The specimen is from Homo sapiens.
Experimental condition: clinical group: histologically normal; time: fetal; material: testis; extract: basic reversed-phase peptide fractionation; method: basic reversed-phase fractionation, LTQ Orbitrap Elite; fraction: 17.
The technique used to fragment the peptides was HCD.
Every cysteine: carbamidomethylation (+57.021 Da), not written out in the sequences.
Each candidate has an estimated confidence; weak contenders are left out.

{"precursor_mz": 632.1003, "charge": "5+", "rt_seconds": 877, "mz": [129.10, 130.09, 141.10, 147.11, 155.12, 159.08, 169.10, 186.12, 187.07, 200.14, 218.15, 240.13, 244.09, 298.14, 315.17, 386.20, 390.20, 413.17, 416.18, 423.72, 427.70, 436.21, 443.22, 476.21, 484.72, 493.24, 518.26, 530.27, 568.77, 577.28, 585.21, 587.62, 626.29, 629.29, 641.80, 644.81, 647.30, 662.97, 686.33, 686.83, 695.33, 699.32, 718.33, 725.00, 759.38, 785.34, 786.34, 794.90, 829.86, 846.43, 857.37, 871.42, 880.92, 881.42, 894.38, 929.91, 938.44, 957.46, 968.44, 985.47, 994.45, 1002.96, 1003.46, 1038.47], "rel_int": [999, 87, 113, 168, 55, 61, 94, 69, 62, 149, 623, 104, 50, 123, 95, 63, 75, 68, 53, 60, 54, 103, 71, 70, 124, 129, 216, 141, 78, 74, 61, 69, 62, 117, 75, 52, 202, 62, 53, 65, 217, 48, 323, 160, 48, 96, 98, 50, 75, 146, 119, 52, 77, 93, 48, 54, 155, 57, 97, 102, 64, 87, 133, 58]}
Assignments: 147.11 is y1; 218.15 is y2; 390.20 is y4; 518.26 is y6; 647.30 is y7; 718.33 is y8; 846.43 is y9; 423.72 is y9 2+; 644.81 is y13 2+; 695.33 is y14 2+; 759.38 is y15 2+; 794.90 is y16 2+; 530.27 is y16 3+; 880.92 is y18 2+; 587.62 is y18 3+; 200.14 is b2; 315.17 is b3; 386.20 is b4; 443.22 is b5; 871.42 is b9; 436.21 is b9 2+; 985.47 is b10; 493.24 is b10 2+; 577.28 is b12 2+; 641.80 is b13 2+; 129.10 is y1-H2O; 130.09 is y1-NH3; 629.29 is y7-H2O; 957.46 is y10-NH3; 686.33 is y14-H2O 2+; 298.14 is b3-NH3; 427.70 is b9-NH3 2+; 968.44 is b10-NH3; 484.72 is b10-NH3 2+; 568.77 is b12-NH3 2+; 141.10 is int. PA-CO; 159.08 is int. AD-CO; 169.10 is int. PA; 186.12 is int. GK; 187.07 is int. AD; 244.09 is int. EN; 416.18 is int. TDQA; 686.83 is y14-H2O 2+ isotope; 881.42 is y18 2+ isotope
Proposed sequence: KADAGKEGNNPAENGDAKTDQAQKAEGAGDAK, secure, 99%
Mods: none
Calculated mass: 3155.4715 Da
Bond coverage: 20 of 31
Protein match: Non-histone chromosomal protein HMG-17 (HMGN2, P05204)
Stretches of unproven order: K1-A2, K6-N9, P11-A12, G15-D16, D20-Q23, G27-A28, G29-D30